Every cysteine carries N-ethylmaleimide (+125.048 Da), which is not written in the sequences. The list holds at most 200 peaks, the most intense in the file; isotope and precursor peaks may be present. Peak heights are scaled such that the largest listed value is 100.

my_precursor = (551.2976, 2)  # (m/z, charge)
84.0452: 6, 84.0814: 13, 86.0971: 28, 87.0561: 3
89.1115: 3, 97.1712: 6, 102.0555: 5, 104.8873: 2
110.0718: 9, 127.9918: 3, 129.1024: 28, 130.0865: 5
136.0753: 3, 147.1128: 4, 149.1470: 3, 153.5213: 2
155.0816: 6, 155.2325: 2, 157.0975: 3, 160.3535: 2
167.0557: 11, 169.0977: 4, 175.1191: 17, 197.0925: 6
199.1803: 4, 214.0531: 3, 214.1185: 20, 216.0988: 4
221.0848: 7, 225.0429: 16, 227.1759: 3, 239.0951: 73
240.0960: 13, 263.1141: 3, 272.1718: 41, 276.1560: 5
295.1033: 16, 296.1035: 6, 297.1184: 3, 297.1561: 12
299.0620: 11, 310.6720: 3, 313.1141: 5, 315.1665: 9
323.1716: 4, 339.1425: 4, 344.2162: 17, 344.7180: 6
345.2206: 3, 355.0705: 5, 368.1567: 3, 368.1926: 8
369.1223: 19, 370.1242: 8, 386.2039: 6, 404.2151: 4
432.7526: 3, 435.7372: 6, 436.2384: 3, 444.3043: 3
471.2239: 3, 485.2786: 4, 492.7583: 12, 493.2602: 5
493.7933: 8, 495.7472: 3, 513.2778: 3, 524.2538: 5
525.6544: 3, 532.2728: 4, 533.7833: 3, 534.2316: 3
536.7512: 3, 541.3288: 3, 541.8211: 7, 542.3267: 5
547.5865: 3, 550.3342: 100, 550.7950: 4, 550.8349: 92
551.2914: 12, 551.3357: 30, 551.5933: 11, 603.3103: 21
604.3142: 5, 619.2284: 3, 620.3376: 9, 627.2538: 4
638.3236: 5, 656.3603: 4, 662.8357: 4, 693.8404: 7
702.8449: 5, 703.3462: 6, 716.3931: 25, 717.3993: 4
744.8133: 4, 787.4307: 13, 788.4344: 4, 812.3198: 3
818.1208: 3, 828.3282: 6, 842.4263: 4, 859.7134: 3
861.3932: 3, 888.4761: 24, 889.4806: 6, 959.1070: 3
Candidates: {"VNTAIAQQEK": "99%"}
Molecular formula: C46H80N14O17
Monoisotopic mass: 1100.5826 Da
Mass error: -1.8 ppm
Backbone bonds with an ion: 8 of 9
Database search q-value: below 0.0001
Neutral mass: 1100.581 Da
Annotation:
ion	m/z
E-H2O immonium	84.05
K-NH3 immonium	84.08
L/I immonium	86.10
N immonium	87.06
E immonium	102.06
y_1-H2O	129.10
y_1-NH3	130.09
y_1	147.11
b_2-NH3	197.09
b_2	214.12
y_2	276.16
b_3-H2O	297.16
b_3	315.17
b_4-H2O	368.19
b_4	386.20
y_3	404.22
y_8-H2O++	435.74
y_8-H2O++ iso1	436.24
y_9-H2O++	492.76
y_9-H2O++ iso1	493.26
y_4	532.27
y_5	603.31
y_5 iso1	604.31
y_6	716.39
y_6 iso1	717.40
y_7	787.43
y_7 iso1	788.43
y_8	888.48
y_8 iso1	889.48

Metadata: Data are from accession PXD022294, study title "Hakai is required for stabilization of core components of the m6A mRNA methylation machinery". The sample analysed here came from Drosophila melanogaster. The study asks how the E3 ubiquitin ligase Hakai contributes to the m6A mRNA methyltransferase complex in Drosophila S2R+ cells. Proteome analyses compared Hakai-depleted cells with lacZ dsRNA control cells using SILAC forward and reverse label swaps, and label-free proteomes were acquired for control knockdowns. The sample: strain: S2R+; material: cells; genotype: control knockdown (lacZ dsRNA). Enzymatic digestion was performed using trypsin. Mass spectrometer: Q Exactive Plus. Fragmentation method: HCD.